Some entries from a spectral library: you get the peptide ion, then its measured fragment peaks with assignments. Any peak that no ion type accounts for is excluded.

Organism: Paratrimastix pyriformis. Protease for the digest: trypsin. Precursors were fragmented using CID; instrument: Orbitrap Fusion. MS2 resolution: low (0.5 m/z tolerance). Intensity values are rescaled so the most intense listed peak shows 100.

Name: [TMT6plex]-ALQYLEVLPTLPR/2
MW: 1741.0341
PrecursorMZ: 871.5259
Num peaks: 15
301.21 59 b_1
414.31 41 b_2
514.31 35 a_3
542.32 35 b_3
583.31 83 y_5
678.57 32 y_6-18
696.50 60 y_6
705.31 49 b_4
795.50 73 y_7
818.41 50 b_5
924.46 45 y_8
1037.86 43 y_9
1046.58 68 b_7
1159.86 100 b_8
1160.81 70 b_8+i
Certainty: 99%

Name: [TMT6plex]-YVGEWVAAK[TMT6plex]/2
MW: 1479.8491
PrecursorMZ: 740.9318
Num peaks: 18
365.28 26 a_1
376.36 50 y_1
393.25 83 b_1
394.24 26 b_1+i
447.35 48 y_2
492.33 52 b_2
493.31 21 b_2+i
518.36 100 y_3
519.33 41 y_3+i
549.32 21 b_3
617.47 50 y_4
678.36 78 b_4
803.50 54 y_5
864.41 28 b_5
963.54 31 b_6
989.58 49 y_7
1034.66 21 b_7
1088.72 33 y_8
Certainty: 99%

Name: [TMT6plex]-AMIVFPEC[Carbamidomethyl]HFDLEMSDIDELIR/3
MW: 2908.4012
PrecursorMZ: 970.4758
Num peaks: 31
530.26 18 y_4
545.34 16 b_3
644.33 34 b_4
657.81 22 b_9(2+)
758.49 32 y_6
789.02 100 b_11(2+)
791.46 67 b_5
792.51 21 b_5+i
845.60 41 b_12(2+)
867.20 17 y_14(2+)
873.39 23 y_7
910.20 79 b_13(2+)
946.84 12 y_15(2+)
960.84 46 y_8
1017.58 28 b_7
1018.96 31 b_15(2+)
1060.23 16 y_17(2+)
1091.70 31 y_9
1092.69 18 y_9+i
1133.52 17 y_18(2+) or b_17(2+)
1177.77 21 b_8
1178.66 18 b_8+i
1190.89 39 b_18(2+)
1220.85 27 y_10
1221.72 19 y_10+i
1312.11 13 b_20(2+)
1333.84 24 y_11
1334.82 12 y_11+i
1448.78 29 y_12
1595.90 17 y_13
1596.80 19 y_13+i
Certainty: 99%